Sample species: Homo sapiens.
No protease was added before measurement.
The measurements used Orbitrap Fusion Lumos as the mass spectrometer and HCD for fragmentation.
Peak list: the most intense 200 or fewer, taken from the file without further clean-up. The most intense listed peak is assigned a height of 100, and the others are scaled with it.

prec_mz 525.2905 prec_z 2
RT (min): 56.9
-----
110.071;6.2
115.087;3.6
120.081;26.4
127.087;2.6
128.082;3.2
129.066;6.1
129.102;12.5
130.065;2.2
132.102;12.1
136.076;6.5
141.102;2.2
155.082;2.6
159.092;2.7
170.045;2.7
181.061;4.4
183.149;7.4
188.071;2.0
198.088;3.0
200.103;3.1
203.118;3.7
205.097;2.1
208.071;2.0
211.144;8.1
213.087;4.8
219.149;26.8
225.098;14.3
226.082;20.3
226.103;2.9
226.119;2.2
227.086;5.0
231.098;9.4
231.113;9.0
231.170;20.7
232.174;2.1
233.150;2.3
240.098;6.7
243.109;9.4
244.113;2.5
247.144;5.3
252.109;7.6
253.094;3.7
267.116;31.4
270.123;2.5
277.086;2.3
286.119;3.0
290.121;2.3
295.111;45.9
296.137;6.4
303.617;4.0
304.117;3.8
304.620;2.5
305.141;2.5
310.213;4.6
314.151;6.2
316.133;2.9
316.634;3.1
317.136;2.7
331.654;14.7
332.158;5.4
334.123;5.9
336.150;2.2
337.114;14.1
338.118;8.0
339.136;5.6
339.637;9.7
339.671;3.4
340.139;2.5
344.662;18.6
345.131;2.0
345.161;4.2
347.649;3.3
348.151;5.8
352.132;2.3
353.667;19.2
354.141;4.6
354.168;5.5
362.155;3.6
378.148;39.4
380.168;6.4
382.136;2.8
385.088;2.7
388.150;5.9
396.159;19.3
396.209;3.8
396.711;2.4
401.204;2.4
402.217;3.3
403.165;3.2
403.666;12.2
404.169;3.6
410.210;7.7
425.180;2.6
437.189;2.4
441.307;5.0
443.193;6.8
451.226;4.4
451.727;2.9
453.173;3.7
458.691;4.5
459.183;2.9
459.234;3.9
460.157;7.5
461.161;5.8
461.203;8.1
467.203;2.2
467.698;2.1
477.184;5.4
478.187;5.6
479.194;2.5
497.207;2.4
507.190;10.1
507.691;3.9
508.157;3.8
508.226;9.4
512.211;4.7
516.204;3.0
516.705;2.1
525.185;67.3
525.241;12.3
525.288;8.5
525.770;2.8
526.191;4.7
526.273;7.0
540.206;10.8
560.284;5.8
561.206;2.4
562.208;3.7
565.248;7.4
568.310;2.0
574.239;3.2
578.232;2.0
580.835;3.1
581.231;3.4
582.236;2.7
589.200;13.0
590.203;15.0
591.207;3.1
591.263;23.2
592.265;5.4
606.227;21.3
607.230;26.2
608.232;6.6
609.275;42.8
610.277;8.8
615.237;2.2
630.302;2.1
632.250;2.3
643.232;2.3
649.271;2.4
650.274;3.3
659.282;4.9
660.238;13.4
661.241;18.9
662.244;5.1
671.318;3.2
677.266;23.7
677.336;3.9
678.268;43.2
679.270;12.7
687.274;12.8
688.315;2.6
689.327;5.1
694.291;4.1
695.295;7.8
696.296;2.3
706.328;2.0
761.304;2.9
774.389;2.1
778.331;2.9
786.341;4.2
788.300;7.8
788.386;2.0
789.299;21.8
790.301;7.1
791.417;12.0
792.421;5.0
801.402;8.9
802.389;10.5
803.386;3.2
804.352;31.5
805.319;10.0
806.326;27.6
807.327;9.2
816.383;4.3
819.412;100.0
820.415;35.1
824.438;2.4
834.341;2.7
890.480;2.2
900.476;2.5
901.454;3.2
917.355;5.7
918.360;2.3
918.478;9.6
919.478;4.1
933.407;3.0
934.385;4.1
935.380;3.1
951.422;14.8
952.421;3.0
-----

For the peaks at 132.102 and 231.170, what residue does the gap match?
Measured gap 99.068 versus residue mass 99.068: a match to valine (V).

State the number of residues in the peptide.
Residue count: 10.

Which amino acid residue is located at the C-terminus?
It is leucine or isoleucine (L/I).

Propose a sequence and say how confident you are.
NHQGATPLVL
Chance of being right: 0.99
Alternatives: none found

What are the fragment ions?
[(110.071, "imm(H)"), (132.102, "y(1)"), (231.170, "y(2)"), (232.174, "y(2) M+1"), (252.109, "b(2)"), (296.137, "b(6)-H2O++"), (305.141, "b(6)++"), (310.213, "internal PLV"), (344.662, "b(7)-H2O++"), (345.161, "b(7)-H2O++ M+1"), (353.667, "b(7)++"), (354.168, "b(7)++ M+1"), (362.155, "b(3)-H2O"), (380.168, "b(3)"), (401.204, "b(8)-H2O++"), (410.210, "b(8)++"), (437.189, "b(4)"), (441.307, "y(4)"), (451.226, "b(9)-NH3++"), (451.727, "b(9)-NH3++ M+1"), (508.226, "b(5)"), (525.288, "parent++"), (591.263, "b(6)-H2O"), (592.265, "b(6)-H2O M+1"), (609.275, "b(6)"), (610.277, "b(6) M+1"), (688.315, "b(7)-H2O"), (706.328, "b(7)"), (791.417, "a(8)"), (792.421, "a(8) M+1"), (801.402, "b(8)-H2O"), (802.389, "b(8)-NH3"), (803.386, "b(8)-NH3 M+1"), (819.412, "b(8)"), (820.415, "b(8) M+1"), (890.480, "a(9)"), (900.476, "b(9)-H2O"), (901.454, "b(9)-NH3"), (918.478, "b(9)"), (919.478, "b(9) M+1")]

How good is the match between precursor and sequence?
Taking 525.2905 as the calculated m/z, the error equals -0.1 ppm.

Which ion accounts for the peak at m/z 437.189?
m/z 437.189 is assigned as b(4), that is, the first 4 residues (NHQG), charge 1+.

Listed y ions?
y1, y2 and y4.